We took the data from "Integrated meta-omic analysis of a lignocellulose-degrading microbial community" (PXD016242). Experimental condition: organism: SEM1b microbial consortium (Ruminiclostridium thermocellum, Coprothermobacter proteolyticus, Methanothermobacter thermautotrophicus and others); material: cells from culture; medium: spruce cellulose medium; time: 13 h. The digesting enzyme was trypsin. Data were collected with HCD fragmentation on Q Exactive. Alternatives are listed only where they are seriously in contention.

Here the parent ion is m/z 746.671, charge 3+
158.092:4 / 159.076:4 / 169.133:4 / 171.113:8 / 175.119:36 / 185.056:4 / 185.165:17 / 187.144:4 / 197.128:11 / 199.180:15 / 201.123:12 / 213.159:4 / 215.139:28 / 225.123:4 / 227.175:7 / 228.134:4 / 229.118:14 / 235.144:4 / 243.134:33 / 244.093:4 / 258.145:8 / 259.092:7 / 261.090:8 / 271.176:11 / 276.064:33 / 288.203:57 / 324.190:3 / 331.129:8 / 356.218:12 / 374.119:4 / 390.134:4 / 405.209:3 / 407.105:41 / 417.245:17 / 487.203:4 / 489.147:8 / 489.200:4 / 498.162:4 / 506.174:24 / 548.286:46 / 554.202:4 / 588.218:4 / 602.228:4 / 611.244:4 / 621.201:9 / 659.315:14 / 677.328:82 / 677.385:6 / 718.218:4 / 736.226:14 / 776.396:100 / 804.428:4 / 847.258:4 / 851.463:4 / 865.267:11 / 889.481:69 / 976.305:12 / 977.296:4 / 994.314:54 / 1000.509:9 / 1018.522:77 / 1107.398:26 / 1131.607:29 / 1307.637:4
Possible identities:
1. C[Carbamidomethyl]DMVDDEELLELVEMEIR - confident, 99%
Modified residues: carbamidomethylation on C1; Matched intensity: 90%; Backbone bonds with an ion: 16 of 17; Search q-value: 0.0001; Species: Acetivibrio thermocellus; Observed mass: 2236.991 Da
Interpreted peaks:
158.092:4 [y_1-NH3] / 159.076:4 [n/a] / 169.133:4 [n/a] / 171.113:8 [n/a] / 175.119:36 [y_1] / 185.056:4 [n/a] / 185.165:17 [int LV-CO] / 187.144:4 [n/a] / 197.128:11 [n/a] / 199.180:15 [int LL-CO] / 201.123:12 [int VE-CO] / 213.159:4 [int LV] / 215.139:28 [int EL-CO] / 225.123:4 [int EL-H2O] / 227.175:7 [int LL] / 228.134:4 [n/a] / 229.118:14 [int VE] / 235.144:4 [n/a] / 243.134:33 [int EL] / 244.093:4 [n/a] / 258.145:8 [n/a] / 259.092:7 [int EE] / 261.090:8 [int EM] / 271.176:11 [y_2-NH3] / 276.064:33 [b_2] / 288.203:57 [y_2] / 324.190:3 [n/a] / 331.129:8 [n/a] / 356.218:12 [int ELL] / 374.119:4 [int DEE] / 390.134:4 [int EME] / 405.209:3 [n/a] / 407.105:41 [b_3] / 417.245:17 [y_3] / 487.203:4 [int DEEL] / 489.147:8 [int DDEE] / 489.200:4 [int VEME] / 498.162:4 [n/a] / 506.174:24 [b_4] / 548.286:46 [y_4] / 554.202:4 [n/a] / 588.218:4 [n/a] / 602.228:4 [n/a] / 611.244:4 [n/a] / 621.201:9 [b_5] / 659.315:14 [y_5-H2O] / 677.328:82 [y_5] / 677.385:6 [n/a] / 718.218:4 [b_6-H2O] / 736.226:14 [b_6] / 776.396:100 [y_6] / 804.428:4 [n/a] / 847.258:4 [b_7-H2O] / 851.463:4 [n/a] / 865.267:11 [b_7] / 889.481:69 [y_7] / 976.305:12 [b_8-H2O] / 977.296:4 [n/a] / 994.314:54 [b_8] / 1000.509:9 [y_8-H2O] / 1018.522:77 [y_8] / 1107.398:26 [b_9] / 1131.607:29 [y_9] / 1307.637:4 [n/a]